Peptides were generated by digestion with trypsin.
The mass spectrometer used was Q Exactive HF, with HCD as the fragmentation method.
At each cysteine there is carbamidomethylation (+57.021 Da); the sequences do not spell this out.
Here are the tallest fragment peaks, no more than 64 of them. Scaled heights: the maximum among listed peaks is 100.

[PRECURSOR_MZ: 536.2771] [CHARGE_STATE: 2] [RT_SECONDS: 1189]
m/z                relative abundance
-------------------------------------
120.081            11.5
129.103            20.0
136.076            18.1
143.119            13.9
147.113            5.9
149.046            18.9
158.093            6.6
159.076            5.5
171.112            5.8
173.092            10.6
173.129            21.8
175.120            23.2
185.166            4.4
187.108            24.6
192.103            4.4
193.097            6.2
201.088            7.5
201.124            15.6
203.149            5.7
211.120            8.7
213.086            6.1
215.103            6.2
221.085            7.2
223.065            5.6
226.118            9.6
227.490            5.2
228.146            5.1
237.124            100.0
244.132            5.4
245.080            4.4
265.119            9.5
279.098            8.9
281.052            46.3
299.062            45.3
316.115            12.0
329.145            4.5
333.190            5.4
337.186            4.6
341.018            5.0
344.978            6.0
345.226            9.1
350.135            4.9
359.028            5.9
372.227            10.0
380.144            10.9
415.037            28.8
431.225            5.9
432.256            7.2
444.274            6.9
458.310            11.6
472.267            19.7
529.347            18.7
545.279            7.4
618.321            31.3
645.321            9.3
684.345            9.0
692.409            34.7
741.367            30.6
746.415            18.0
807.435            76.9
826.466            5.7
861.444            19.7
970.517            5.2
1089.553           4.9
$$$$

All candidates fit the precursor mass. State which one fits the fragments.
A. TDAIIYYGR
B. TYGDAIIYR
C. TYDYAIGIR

It's C: TYDYAIGIR. The b and y ions that match come to 2 for A, 4 for B and 8 for C.

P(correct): 99%
Fragment matches: 175.12 y(1) | 345.23 y(3) | 458.31 y(4) | 529.35 y(5) | 692.41 y(6) | 807.44 y(7) | 265.12 b(2) | 380.14 b(3) | 158.09 y(1)-NH3 | 237.12 a(2) | 350.14 internal-DYA | 136.08 imm. Y